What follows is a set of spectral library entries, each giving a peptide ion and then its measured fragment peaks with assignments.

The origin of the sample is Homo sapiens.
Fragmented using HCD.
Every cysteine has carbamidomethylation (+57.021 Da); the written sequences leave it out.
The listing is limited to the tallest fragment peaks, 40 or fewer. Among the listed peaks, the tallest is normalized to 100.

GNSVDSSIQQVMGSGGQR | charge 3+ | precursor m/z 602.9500
    120.08|9
    127.05|5
    129.10|12
    136.08|9
    147.11|9
    172.07|8 <b2>
    175.12|10 <y1>
    187.14|16
    199.18|5
    215.14|19
    221.13|11
    241.09|12 <b3-H2O>
    242.15|5 <int(IQ)>
    257.12|8 <int(QQ)>
    259.10|11 <b3>
    284.01|5
    295.14|5
    313.15|8
    340.16|8 <b4-H2O>
    417.22|15 <y4>
    444.10|6
    504.25|15 <y5>
    515.25|7 <y10-H2O++>
    521.27|6
    544.26|7
    561.27|100 <y6>
    629.25|5 <b7-H2O>
    659.30|6
    692.31|100 <y7>
    703.37|18
    742.33|6 <b8-H2O>
    776.43|14
    791.38|29 <y8>
    852.40|6
    890.46|7
    919.44|15 <y9>
    1016.47|11 <b10>
    1030.48|5
    1047.50|9 <y10>
    1105.38|9
P(correct): 0.99

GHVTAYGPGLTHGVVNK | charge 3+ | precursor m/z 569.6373
    143.12|22
    147.11|13 <y1>
    155.08|5 <int(GP)>
    167.09|25 <a2>
    175.12|11
    177.10|6
    178.06|20
    185.13|5
    194.08|13
    195.09|100 <b2>
    201.12|13 <int(VT)>
    226.12|5
    244.13|5 <y2-NH3>
    254.15|11
    261.15|15 <y2>
    265.12|6
    288.20|16
    294.16|31 <b3>
    360.22|4 <y3>
    395.20|11 <b4>
    436.22|13
    436.55|13
    511.29|18 <y10++>
    516.31|16 <y5>
    533.29|4
    534.24|7
    535.31|5
    539.80|14 <y11++>
    557.95|4
    563.63|5 <parent-H2O+++>
    605.29|13
    621.33|14 <y12++>
    629.31|6 <b6>
    653.37|11 <y6>
    653.83|6
    686.33|4 <b7>
    734.35|7
    754.42|6 <y7>
    1021.58|11 <y10>
    1078.60|19 <y11>
P(correct): 0.99

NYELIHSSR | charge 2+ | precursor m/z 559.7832
    110.07|20 <H immonium>
    115.09|20
    129.10|32
    130.09|16
    136.08|56 <Y immonium>
    147.11|21
    175.12|26 <y1>
    204.13|20
    226.12|44
    232.06|22
    233.09|26
    235.12|16
    243.63|19 <y4++>
    250.12|91 <a2>
    251.15|14 <int(IH)>
    254.04|26
    261.09|17 <b2-NH3>
    262.15|17 <y2>
    278.11|51 <b2>
    283.14|17
    294.95|17
    301.15|22
    318.18|35
    340.16|14
    349.18|39 <y3>
    390.13|17 <b3-NH3>
    407.16|52 <b3>
    412.22|15 <y7-H2O++>
    431.26|15
    432.28|18
    486.24|98 <y4>
    520.24|16 <b4>
    525.27|20
    542.30|68
    574.27|13
    599.33|73 <y5>
    712.41|80 <y6>
    779.48|37
    823.45|15 <y7-H2O>
    841.45|100 <y7>
P(correct): 0.99

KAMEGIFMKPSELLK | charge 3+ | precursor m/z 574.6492
    120.08|24 <F immonium>
    127.09|6
    129.10|100 <y1-H2O>
    130.09|18 <y1-NH3>
    143.12|6
    147.11|26 <y1>
    175.09|6 <int(AM-CO)>
    183.11|5 <b2-NH3>
    203.09|6 <int(AM)>
    260.14|7 <int(MK)>
    260.20|10 <y2>
    296.12|5 <int(PSE-H2O)>
    314.13|12 <int(PSE)>
    318.11|7 <int(MEG)>
    343.71|7 <y6++>
    373.28|6 <y3>
    399.22|5
    403.20|5
    427.22|18 <int(PSEL)>
    540.30|8 <int(PSELL)>
    546.81|5 <y9++>
    555.32|5
    568.97|12 <parent-NH3+++>
    589.35|5 <y5>
    602.34|5 <a6>
    613.30|6 <b6-NH3>
    630.33|18 <b6>
    631.86|6 <y11++>
    668.40|6
    669.38|7 <y6-NH3>
    686.41|69 <y6>
    696.39|6 <y12++>
    760.37|5 <b7-NH3>
    761.90|10 <y13++>
    777.40|13 <b7>
    797.42|15 <y14++>
    814.50|17 <y7>
    908.44|14 <b8>
    945.54|11 <y8>
    1092.61|13 <y9>
P(correct): 0.99

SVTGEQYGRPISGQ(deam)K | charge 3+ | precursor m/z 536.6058
    114.09|5
    129.10|14 <y1-H2O>
    130.09|6 <y1-NH3>
    136.08|11 <Y immonium>
    143.12|6
    147.11|9 <y1>
    149.05|5
    159.08|7 <int(TG)>
    159.11|80 <a2>
    167.06|15
    185.16|9
    187.11|18 <b2>
    239.09|8
    281.05|6
    299.06|100
    344.97|6
    359.03|11
    415.04|32
    420.21|6 <y4>
    503.11|10
    530.60|5 <parent-H2O+++>
    530.94|7
    547.26|7
    567.80|8 <y10++>
    583.31|5
    604.28|10
    630.35|5 <y6>
    632.32|8 <y11++>
    660.83|27 <y12++>
    691.31|10
    697.83|13
    702.36|5
    702.85|7 <y13-NH3++>
    711.35|88 <y13++>
    718.84|5
    746.37|5
    747.37|7
    843.47|7 <y8>
    1006.54|7
    1275.60|5
P(correct): 0.99